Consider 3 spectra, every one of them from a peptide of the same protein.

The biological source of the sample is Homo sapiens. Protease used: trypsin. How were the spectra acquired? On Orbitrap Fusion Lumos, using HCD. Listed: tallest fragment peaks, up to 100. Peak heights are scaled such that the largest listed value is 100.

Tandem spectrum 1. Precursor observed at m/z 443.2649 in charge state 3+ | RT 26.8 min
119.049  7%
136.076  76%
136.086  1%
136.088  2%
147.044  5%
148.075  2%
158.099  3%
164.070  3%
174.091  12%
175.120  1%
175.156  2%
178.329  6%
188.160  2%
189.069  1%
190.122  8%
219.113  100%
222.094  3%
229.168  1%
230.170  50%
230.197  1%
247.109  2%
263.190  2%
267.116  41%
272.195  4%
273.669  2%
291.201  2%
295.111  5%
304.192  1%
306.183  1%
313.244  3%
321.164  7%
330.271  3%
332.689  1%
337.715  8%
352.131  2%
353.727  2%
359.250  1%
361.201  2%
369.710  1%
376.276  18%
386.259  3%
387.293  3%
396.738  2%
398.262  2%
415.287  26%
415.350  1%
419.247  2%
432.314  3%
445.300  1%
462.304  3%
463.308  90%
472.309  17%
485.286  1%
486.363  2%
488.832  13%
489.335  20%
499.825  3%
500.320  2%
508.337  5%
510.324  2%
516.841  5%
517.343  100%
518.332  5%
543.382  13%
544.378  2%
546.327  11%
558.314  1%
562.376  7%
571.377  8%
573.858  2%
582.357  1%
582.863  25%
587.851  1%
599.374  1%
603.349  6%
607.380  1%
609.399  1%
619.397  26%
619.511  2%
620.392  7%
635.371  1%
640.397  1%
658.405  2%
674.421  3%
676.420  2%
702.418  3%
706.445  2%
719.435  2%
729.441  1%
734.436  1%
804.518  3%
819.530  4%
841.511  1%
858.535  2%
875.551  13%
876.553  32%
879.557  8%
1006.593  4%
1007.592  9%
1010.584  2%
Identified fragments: 376.276 (y1 +K(+229.16)), 463.308 (y2 +S), 562.376 (y3 +V), 619.397 (y4 +G), 488.832 (y5²⁺ +K(+229.16)), 517.343 (y6²⁺ +G), 582.863 (y7²⁺ +M), 295.111 (b2 +YM), 352.131 (b3 +G), 359.250 (y1-NH3), 445.300 (y2-H2O), 508.337 (y6-H2O²⁺), 573.858 (y7-H2O²⁺), 267.116 (a2), 189.069 (int MG), 387.293 (int GK(+229.16)-CO), 415.287 (int GK(+229.16)), 472.309 (int GK(+229.16)G), 546.327 (int MGK(+229.16)), 571.377 (int GK(+229.16)GV), 603.349 (int MGK(+229.16)G), 136.076 (imm Y), 230.170 (cleaved tag)
Putative peptide: YMGK(+229.16)GVSK(+229.16), confident

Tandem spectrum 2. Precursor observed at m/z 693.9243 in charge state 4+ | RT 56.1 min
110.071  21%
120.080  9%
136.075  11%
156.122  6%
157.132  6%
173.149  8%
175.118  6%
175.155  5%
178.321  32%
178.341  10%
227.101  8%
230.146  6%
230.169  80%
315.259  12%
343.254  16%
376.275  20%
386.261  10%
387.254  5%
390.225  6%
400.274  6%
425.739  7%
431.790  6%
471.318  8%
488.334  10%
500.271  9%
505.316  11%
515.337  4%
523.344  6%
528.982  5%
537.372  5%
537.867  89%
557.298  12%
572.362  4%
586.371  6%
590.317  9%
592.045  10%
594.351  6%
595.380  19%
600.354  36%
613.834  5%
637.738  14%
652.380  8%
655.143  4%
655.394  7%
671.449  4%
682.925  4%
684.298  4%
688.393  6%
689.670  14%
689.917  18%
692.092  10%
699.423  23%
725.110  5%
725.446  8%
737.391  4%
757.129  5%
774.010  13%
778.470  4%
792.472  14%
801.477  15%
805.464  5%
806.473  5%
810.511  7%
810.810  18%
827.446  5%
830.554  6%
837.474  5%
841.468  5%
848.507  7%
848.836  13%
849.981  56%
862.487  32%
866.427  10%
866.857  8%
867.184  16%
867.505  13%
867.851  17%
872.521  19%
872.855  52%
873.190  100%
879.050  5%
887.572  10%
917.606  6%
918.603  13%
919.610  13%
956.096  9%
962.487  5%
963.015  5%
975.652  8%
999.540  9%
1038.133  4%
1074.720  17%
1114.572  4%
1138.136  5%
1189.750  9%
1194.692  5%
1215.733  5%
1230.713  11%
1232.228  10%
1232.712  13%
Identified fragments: 376.275 (y1 +K(+229.16)), 505.316 (y2 +E), 431.790 (y3²⁺ +K(+229.16)), 975.652 (y4 +I), 488.334 (y4²⁺), 1074.720 (y5 +V), 537.867 (y5²⁺), 1189.750 (y6 +N(+0.98)), 595.380 (y6²⁺), 774.010 (y7²⁺ +K(+229.16)), 830.554 (y8²⁺ +L), 887.572 (y9²⁺ +N), 592.045 (y9³⁺), 956.096 (y10²⁺ +H), 637.738 (y10³⁺), 692.092 (y11³⁺ +Y), 725.110 (y12³⁺ +V), 1215.733 (y15²⁺ +GAE), 810.810 (y15³⁺), 343.254 (b1 +(+229.16)-I), 400.274 (b2 +G), 471.318 (b3 +A), 600.354 (b4 +E), 699.423 (b5 +V), 862.487 (b6 +Y), 999.540 (b7 +H), 500.271 (b7²⁺), 557.298 (b8²⁺ +N), 613.834 (b9²⁺ +L), 792.472 (b10²⁺ +K(+229.16)), 849.981 (b11²⁺ +N(+0.98)), 586.371 (y6-H2O²⁺), 879.050 (y9-NH3²⁺), 841.468 (b11-NH3²⁺), 315.259 (a1), 572.362 (a4), 689.670 (parent-NH3⁴⁺), 110.071 (imm H), 136.075 (imm Y), 230.169 (cleaved tag), 689.917 (parent-NH3⁴⁺+i), 725.446 (y12³⁺+i)
Putative peptide: (+229.16)-IGAEVYHNLK(+229.16)N(+0.98)VIK(+229.16)EK(+229.16), confident

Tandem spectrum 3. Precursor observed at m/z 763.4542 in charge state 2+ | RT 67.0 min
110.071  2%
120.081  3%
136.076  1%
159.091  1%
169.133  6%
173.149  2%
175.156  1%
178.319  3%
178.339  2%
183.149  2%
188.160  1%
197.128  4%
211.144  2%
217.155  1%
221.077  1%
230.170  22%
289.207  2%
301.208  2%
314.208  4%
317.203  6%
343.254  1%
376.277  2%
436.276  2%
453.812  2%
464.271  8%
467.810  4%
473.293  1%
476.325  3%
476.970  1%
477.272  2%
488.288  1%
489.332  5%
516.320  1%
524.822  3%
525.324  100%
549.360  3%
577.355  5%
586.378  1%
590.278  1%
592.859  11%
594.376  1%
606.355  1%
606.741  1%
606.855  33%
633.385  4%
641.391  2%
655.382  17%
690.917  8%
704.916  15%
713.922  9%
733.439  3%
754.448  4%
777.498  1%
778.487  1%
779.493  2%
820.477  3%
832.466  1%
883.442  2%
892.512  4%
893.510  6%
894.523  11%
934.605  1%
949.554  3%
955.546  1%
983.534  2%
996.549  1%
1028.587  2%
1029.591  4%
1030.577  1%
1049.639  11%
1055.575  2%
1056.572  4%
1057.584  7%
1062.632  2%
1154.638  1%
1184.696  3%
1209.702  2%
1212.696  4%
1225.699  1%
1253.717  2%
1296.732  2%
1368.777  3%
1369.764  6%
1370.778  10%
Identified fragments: 217.155 (y2 +VV), 314.208 (y3 +P), 477.272 (y4 +Y), 949.554 (y6 +K(+229.16)D), 1062.632 (y7 +I), 1209.702 (y8 +F), 317.203 (b1 +(+229.16)-S), 464.271 (b2 +F), 577.355 (b3 +I), 934.605 (b4 +K(+229.16)), 467.810 (b4²⁺), 1049.639 (b5 +D), 525.324 (b5²⁺), 1212.696 (b6 +Y), 606.855 (b6²⁺), 655.382 (b7²⁺ +P), 704.916 (b8²⁺ +V), 516.320 (b5-H2O²⁺), 289.207 (a1), 436.276 (a2), 549.360 (a3), 754.448 (parent-H2O²⁺), 169.133 (int PV-CO), 197.128 (int PV), 473.293 (int K(+229.16)D), 586.378 (int IK(+229.16)D), 120.081 (imm F), 136.076 (imm Y), 230.170 (cleaved tag)
Putative peptide: (+229.16)-SFIK(+229.16)DYPVV, confident

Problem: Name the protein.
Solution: Alpha-enolase (ENO1, P06733).

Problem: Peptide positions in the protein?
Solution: YMGKGVSK (57-64), IGAEVYHNLKNVIKEK (184-199), SFIKDYPVV (282-290).

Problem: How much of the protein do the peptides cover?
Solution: 33 of 434 residues covered (8%).